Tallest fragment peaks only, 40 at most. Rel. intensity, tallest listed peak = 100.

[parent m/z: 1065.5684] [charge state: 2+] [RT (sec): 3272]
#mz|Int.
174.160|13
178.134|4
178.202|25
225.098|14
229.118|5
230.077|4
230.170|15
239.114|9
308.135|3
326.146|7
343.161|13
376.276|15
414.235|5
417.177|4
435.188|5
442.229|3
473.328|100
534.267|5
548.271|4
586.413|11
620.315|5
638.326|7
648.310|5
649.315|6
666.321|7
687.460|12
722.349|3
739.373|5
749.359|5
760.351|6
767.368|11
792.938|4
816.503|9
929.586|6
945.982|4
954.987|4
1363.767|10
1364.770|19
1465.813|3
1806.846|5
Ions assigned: y1+ 376.276, y2+ 473.328, y3+ 586.413, y4+ 687.460, y5+ 816.503, y6+ 929.586, y10+ 1363.767, b2+ 229.118, b3+ 343.161, b4+ 442.229, b6+ 666.321, b7+ 767.368, b6-H2O+ 648.310, b7-H2O+ 749.359, a4+ 414.235, a6+ 638.326, a7+ 739.373, int. SH 225.098, int. DN 230.077, int. HT 239.114, int. SHT-H2O 308.135, int. SHT 326.146, int. PSSY 435.188, int. PSSYI 548.271, intact tag 230.170
ID: LDNVSHTPSSYIETLPK[+229.1629] (confidence 99%)
Modifications: a TMT 6/10/11-plex tag on K17
Error: +0.7 ppm
Intensity explained: 73%
Cleavages seen: 11 of 16
From protein: Nucleosome assembly protein 1-like 4 (Nap1l4, Q78ZA7)
Organism: Mus musculus
Neutral mass: 2129.122 Da

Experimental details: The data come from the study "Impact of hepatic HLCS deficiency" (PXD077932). Species: Mus musculus. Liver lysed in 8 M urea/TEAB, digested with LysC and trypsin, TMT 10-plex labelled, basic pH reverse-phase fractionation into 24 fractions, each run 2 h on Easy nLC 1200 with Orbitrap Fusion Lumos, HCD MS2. The sample: run type: fraction series; material: liver; genotype: Hlcs floxed; time: 24 h fasted; tmt mix: eGFP-injected control and iCre-injected Hlcs liver knockout; fraction: 16. Protein cleavage by trypsin. MS/MS on Orbitrap Fusion Lumos, fragmentation by HCD.